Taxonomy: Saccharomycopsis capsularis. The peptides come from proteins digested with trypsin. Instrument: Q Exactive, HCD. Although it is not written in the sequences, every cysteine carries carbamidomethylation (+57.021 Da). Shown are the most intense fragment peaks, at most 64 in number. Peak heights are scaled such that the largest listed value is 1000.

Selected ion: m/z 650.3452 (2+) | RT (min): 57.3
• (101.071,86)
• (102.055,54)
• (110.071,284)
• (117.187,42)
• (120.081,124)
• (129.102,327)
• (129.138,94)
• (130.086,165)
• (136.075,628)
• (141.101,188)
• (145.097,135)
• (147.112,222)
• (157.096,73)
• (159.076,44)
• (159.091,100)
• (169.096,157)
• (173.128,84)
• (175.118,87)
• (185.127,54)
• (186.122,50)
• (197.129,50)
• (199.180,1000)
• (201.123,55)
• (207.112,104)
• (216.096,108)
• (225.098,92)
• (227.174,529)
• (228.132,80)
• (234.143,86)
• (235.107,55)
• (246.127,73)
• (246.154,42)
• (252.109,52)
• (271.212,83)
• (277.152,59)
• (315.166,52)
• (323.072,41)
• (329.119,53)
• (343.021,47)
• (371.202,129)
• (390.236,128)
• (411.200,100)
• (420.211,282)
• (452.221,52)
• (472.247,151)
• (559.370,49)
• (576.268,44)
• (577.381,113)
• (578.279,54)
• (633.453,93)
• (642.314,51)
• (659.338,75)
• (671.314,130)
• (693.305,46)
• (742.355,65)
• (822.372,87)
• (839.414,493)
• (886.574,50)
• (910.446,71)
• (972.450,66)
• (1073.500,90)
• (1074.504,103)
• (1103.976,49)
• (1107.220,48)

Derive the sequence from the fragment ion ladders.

In neutral form, the 2+ precursor at m/z 650.3452 has a mass of 1298.676 Da.

y series read C-terminus first; origin at water plus a proton (19.018):
y1 147.112: +128.094 = K
y2 234.143: +87.031 = S
y3 371.202: +137.059 = H
y5 671.314: +300.112 = a gap consistent with H + Y, or N + W
y6 742.355: +71.041 = A
y7 839.414: +97.059 = P
y8 910.446: +71.032 = A
y9 1073.500: +163.054 = Y
Last y ion to whole peptide (MH+): 226.18 = maybe L/I + L/I

b ladder (N-terminus first), start = proton (1.007):
b2 227.174: +226.167 = maybe L/I + L/I
b3 390.236: +163.062 = Y

From these steps alone: <226.167>YAPA<300.112>HSK.

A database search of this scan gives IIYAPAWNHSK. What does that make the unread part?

The gap of 226.167 is II, calculated 226.168.
The gap of 300.112 is WN, calculated 300.122.
Total: 1298.677 Da calculated, 1298.676 Da from the precursor.

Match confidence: very high
Interpreted peaks: 110.071 [imm. H], 129.102 [y1-H2O], 130.086 [y1-NH3], 136.075 [imm. Y], 141.101 [internal AP-CO], 147.112 [y1], 159.091 [imm. W], 169.096 [internal AP], 199.180 [a2], 207.112 [internal YA-CO], 225.098 [internal HS], 227.174 [b2], 234.143 [y2], 235.107 [internal YA], 252.109 [internal NH], 277.152 [internal IY], 371.202 [y3], 390.236 [b3], 411.200 [y7-H2O²⁺], 420.211 [y7²⁺], 671.314 [y5], 693.305 [internal PAWNHS], 742.355 [y6], 839.414 [y7], 910.446 [y8], 1073.500 [y9], 1074.504 [y9 isotope]